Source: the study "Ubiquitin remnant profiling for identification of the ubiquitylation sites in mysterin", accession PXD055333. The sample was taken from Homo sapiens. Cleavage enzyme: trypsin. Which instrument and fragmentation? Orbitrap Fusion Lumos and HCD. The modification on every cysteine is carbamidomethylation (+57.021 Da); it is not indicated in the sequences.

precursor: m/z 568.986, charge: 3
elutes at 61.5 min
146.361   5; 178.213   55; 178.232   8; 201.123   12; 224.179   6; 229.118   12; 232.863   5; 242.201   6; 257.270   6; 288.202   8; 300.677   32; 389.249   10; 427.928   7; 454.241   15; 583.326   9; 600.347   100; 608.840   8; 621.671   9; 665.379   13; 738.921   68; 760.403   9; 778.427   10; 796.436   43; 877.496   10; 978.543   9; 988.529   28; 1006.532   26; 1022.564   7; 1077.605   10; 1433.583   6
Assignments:
389.249  y2
600.347  y4
300.677  y4^2+
608.840  y9^2+
665.379  y10^2+
738.921  y11^2+
796.436  y12^2+
229.118  b2
1006.532  b8
583.326  y4-NH3
988.529  b8-H2O
201.123  a2
978.543  a8
454.241  internal PNK(+114.04)
Sequence: LDFLRPYTVPNK(+114.04)K, probability 70% or LDFLRPYTVPNKK(+114.04), probability 30%